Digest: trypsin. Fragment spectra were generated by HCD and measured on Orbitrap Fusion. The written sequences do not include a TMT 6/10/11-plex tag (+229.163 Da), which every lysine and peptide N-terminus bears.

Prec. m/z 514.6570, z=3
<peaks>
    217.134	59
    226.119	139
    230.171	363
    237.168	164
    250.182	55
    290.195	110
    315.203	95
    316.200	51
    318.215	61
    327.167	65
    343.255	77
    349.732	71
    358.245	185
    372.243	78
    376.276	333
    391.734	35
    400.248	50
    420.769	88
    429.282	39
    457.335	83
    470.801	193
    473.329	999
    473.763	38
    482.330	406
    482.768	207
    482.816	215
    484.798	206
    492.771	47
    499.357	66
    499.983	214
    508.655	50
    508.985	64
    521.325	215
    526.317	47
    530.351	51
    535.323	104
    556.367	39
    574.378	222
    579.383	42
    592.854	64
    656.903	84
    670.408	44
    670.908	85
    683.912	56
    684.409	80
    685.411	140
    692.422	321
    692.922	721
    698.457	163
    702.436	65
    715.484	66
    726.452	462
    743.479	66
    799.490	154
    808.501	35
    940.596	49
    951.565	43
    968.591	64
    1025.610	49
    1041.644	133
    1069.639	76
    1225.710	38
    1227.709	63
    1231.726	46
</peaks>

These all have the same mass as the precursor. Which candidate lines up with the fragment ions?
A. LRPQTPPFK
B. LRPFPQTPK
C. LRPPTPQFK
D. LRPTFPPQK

B; LRPFPQTPK. Per candidate, the matched b and y ions number 4 for A, 17 for B, 4 for C and 4 for D.

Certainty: 99%
Peak annotations:
y1 376.28
y2 473.33
y2++ 237.17
y3 574.38
y4 702.44
y5 799.49
y5++ 400.25
b1 343.26
b2 499.36
b2++ 250.18
b4 743.48
b4++ 372.24
b5++ 420.77
b6 968.59
b6++ 484.80
b7 1069.64
b7++ 535.32
y3-H2O 556.37
y4-NH3 685.41
y5-NH3++ 391.73
b2-NH3 482.33
b3-NH3 579.38
b3-NH3++ 290.20
b4-NH3 726.45
b6-NH3 951.57
b7-H2O++ 526.32
a4 715.48
a6 940.60
a7 1041.64
precursor-H2O+++ 508.66
precursor-NH3+++ 508.99
internal-PQ 226.12
internal-PQT 327.17
cleaved tag 230.17